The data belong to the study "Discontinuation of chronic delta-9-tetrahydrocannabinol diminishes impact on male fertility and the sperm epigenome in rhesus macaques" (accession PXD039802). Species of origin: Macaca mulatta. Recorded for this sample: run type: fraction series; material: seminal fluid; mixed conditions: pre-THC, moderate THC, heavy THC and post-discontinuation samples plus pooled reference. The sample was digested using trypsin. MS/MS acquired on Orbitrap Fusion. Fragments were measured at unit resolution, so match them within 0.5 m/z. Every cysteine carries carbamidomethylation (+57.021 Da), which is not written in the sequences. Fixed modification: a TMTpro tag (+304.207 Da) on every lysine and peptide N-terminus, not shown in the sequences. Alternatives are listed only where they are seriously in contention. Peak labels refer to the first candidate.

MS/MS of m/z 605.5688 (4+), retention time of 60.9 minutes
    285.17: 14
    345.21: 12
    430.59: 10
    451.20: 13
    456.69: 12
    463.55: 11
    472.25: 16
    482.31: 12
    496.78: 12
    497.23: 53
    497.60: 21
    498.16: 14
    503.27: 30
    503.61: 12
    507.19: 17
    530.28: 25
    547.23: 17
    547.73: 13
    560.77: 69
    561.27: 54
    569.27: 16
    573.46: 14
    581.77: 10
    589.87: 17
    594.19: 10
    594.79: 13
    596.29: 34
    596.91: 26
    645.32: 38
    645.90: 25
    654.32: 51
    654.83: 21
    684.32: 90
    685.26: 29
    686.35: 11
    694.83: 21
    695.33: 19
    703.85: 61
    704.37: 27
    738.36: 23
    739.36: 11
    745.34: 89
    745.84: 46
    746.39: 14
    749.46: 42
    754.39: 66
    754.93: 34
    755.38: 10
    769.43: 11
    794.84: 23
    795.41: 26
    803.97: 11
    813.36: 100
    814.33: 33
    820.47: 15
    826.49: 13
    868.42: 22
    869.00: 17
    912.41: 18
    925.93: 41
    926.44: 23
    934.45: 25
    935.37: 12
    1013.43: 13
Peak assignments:
ion	m/z
y3 +GLR	345.21
y4 +H	482.31
y5 +S	569.27
y6 +N[Deamidated]	684.32
y7 +E	813.36
y8 +V	912.41
y9 +T	1013.43
y9++	507.19
b6++	497.23
b9++ +TIT	654.32
b10++ +V	703.85
b11++ +T	754.39
b12++ +V	803.97
b13++ +E	868.42
b14++ +N[Deamidated]	925.93
y6 13C	685.26
y7 13C	814.33
Peptide call: MRPSTDTITVTVEN[Deamidated]SHGLR
P(correct): 99%
Modified residues: deamidation on N14; Calculated monoisotopic mass: 2418.2498 Da; Intensity explained: 38%; Residues the ladder does not order: M1-D6, T7-T9, G17-R19